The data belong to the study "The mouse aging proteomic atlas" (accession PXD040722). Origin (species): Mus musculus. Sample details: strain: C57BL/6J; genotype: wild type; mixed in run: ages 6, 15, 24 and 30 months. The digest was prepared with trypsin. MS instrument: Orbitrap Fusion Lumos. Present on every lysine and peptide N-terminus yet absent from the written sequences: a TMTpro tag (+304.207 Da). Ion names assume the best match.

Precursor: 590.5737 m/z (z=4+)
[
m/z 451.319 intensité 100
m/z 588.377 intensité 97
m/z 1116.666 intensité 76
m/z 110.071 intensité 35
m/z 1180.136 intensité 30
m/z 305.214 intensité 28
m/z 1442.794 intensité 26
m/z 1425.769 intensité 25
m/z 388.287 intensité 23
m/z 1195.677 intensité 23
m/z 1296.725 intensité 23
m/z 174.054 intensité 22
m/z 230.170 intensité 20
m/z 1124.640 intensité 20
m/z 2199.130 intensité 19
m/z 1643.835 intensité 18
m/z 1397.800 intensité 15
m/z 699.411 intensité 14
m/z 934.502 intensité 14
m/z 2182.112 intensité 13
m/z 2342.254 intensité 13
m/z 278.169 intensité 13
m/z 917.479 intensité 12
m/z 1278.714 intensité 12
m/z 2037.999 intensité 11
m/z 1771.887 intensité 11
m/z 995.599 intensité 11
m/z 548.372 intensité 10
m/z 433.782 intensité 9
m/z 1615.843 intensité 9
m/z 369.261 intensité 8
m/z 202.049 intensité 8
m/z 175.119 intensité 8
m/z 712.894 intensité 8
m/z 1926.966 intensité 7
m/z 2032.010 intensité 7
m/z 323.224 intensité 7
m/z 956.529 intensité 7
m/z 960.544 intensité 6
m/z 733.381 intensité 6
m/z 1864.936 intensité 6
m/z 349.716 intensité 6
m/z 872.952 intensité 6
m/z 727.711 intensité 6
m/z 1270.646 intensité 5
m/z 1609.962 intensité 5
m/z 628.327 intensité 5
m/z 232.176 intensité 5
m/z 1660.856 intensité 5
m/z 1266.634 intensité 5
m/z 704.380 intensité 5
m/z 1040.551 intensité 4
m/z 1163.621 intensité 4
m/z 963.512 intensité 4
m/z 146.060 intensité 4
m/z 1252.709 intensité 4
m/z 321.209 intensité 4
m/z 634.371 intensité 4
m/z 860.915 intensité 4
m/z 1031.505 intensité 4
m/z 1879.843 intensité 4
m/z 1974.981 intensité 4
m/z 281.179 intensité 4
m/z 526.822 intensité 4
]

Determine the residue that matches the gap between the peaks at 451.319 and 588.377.
Difference 137.058, in line with histidine (H) (residue mass 137.059).

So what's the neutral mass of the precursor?
(m/z − 1.00728) × 4 = 2358.266 Da.

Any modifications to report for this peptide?
Yes, dioxidation on W8.

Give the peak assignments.
451.319 = y1, 588.377 = y2, 110.071 = Imm-H, 1180.136 = precursor(2+), 305.214 = whole tag, 1425.769 = b7, 1195.677 = b5, 1296.725 = b6, 1124.640 = b4, 1643.835 = b8, 699.411 = y3-17, 934.502 = y4, 917.479 = y4-17, 1278.714 = b6-18, 1771.887 = b9, 995.599 = b3, 433.782 = b2(2+), 1615.843 = a8, 369.261 = b1(2+), 704.380 = b7-18(2+)

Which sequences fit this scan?
1. KEEEATEW[Dioxidation]QHK (0.90)

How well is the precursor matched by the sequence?
Taking 590.5732 as the calculated m/z, the error equals +0.8 ppm.

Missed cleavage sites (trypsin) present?
missed=1; after K1.